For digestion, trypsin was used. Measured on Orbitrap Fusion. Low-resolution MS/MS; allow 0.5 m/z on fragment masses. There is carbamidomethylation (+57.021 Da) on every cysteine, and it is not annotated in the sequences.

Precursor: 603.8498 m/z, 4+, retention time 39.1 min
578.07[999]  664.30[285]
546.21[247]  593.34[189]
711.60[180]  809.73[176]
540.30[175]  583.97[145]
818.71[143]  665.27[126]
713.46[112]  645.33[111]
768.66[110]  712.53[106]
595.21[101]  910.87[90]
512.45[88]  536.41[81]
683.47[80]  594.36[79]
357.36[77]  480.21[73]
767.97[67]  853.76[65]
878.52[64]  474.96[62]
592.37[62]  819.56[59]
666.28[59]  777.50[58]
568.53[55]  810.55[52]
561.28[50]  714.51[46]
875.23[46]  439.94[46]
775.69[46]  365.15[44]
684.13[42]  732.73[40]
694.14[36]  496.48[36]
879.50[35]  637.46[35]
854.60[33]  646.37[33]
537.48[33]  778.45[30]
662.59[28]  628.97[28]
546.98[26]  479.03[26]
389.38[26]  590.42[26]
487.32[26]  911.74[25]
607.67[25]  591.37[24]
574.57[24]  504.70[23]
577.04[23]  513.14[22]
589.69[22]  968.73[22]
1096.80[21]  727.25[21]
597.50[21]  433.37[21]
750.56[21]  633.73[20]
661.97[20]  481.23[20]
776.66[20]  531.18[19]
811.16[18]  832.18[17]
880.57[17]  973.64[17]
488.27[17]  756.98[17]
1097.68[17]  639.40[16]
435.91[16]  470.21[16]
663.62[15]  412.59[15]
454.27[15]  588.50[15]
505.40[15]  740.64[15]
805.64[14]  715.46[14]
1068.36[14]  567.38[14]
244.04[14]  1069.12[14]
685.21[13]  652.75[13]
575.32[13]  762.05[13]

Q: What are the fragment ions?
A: [(365.15, "y3"), (480.21, "y4"), (481.23, "y4 M+1"), (512.45, "b15(3+)"), (546.21, "b16(3+) or y10(2+)"), (574.57, "y11(2+)"), (578.07, "b17-H2O(3+) or b17-NH3(3+)"), (583.97, "b17(3+)"), (593.34, "y5"), (594.36, "y5 M+1"), (645.33, "b19(3+)"), (661.97, "b13(2+)"), (664.30, "y6"), (665.27, "y6 M+1"), (711.60, "b14(2+)"), (777.50, "y7"), (778.45, "y7 M+1"), (809.73, "b16-H2O(2+)"), (818.71, "b16(2+)"), (875.23, "b17(2+)"), (910.87, "b18(2+)")]

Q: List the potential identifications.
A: AKEIKPDIIGISGVLTLAIDSMK, high

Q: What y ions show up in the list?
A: y3, y4, y5, y6, y7 and y11.

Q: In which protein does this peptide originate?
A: Quaternary-amine-specific corrinoid protein (mtqC, P0DX07), residues 137 to 159.